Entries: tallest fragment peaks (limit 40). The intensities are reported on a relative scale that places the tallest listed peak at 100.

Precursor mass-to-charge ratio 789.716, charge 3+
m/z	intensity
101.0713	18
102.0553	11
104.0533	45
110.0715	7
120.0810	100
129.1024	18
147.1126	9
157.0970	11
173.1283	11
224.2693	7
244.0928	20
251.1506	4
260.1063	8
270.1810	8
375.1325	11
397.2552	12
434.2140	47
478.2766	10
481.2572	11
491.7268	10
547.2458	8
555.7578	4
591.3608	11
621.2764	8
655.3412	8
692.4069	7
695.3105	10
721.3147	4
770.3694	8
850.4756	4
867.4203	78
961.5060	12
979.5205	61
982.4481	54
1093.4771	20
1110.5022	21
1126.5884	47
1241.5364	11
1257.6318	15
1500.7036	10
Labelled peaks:
- imm. Q, 101.07
- imm. E, 102.06
- imm. M, 104.05
- imm. H, 110.07
- imm. F, 120.08
- a1, 129.10
- y1, 147.11
- b1, 157.10
- int(QD), 244.09
- int(HL), 251.15
- int(MQ), 260.11
- b2, 270.18
- int(MQD), 375.13
- y3, 397.26
- y7 2+, 434.21
- b4, 478.28
- b9-H2O 2+, 481.26
- y8 2+, 491.73
- y9-NH3 2+, 547.25
- y9 2+, 555.76
- b5, 591.36
- y10 2+, 621.28
- y5, 655.34
- b6, 692.41
- int(PDEEHL), 721.31
- y6, 770.37
- b8, 850.48
- y7, 867.42
- b9-H2O, 961.51
- b9, 979.52
- y8, 982.45
- y9-NH3, 1093.48
- y9, 1110.50
- b10, 1126.59
- y10, 1241.54
- b11, 1257.63
- b13, 1500.70
Proposed peptide: [+43.0058]-ILAHLTGTEFMQDPDEEHLK
ID confidence: 0.99
Molecular formula: C103H159N27O35S; Taxon: Homo sapiens; Precursor neutral mass: 2366.126 Da; Residues the ladder does not order: A3-H4, G7-T8, H18-L19

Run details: The sample material stems from Homo sapiens. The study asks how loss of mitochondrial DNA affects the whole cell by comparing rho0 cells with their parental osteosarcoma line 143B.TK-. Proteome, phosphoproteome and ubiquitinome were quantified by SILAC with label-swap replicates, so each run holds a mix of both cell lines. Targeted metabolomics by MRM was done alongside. Sample conditions: material: cells; strain: 143B.TK- and its rho0 derivative (mixed); method: SILAC labelling, Q Exactive; silac mix: rho0 cells versus parental 143B.TK- cells. Digestion enzyme: trypsin. Spectra were acquired by HCD fragmentation.